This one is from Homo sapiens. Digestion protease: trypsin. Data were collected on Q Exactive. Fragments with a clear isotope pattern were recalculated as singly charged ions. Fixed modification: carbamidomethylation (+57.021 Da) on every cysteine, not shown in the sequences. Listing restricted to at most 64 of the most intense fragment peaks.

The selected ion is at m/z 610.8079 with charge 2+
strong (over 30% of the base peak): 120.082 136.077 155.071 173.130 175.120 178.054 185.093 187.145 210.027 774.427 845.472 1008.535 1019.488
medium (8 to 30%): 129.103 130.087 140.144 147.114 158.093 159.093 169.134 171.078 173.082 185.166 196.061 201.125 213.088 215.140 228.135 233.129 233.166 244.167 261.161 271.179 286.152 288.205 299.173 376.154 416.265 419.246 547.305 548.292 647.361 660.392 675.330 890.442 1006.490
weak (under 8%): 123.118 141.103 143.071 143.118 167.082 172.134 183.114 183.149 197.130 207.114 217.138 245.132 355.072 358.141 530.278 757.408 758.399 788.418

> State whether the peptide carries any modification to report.
No, nothing to report.

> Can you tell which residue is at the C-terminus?
R, arginine.

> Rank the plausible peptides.
DPYANLMLQR - 99%

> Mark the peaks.
175.120 y1, 416.265 y3, 547.305 y4, 660.392 y5, 774.427 y6, 845.472 y7, 1008.535 y8, 213.088 b2, 376.154 b3, 158.093 y1-17, 286.152 y2-17, 530.278 y4-17, 757.408 y6-17, 358.141 b3-18, 185.093 a2, 299.173 int ANL, 136.077 imm(Y)

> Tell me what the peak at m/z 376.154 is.
The ion b3 gives the peak at m/z 376.154; it corresponds to the first 3 residues (DPY), charge 1+.